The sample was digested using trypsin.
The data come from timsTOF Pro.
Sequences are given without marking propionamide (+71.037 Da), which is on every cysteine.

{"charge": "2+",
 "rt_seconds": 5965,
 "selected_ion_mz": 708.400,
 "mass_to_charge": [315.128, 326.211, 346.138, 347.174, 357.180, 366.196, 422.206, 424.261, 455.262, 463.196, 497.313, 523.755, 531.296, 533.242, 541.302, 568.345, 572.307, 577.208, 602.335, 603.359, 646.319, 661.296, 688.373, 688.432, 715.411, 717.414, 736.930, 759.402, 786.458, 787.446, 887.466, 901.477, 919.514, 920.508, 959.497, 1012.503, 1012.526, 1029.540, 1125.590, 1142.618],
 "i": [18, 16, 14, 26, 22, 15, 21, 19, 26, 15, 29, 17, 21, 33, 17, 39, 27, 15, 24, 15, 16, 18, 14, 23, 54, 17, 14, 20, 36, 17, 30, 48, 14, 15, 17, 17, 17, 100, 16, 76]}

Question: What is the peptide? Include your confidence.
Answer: IAALQAFADQLIAA [99%]

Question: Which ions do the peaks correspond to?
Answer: {"internal ADQ": 315.128, "b5": 497.313, "b6": 568.345, "b7": 715.411, "b8": 786.458, "b9": 901.477, "b10-NH3": 1012.503, "b10": 1029.540, "b11-NH3": 1125.590, "b11": 1142.618}

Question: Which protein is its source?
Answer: Spectrin alpha chain, non-erythrocytic 1 (SPTAN1, Q13813), residues 1501 to 1514.

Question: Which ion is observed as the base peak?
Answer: The peak at m/z 1029.540 is assigned to b10, which represents the first 10 residues (IAALQAFADQ), charge 1+.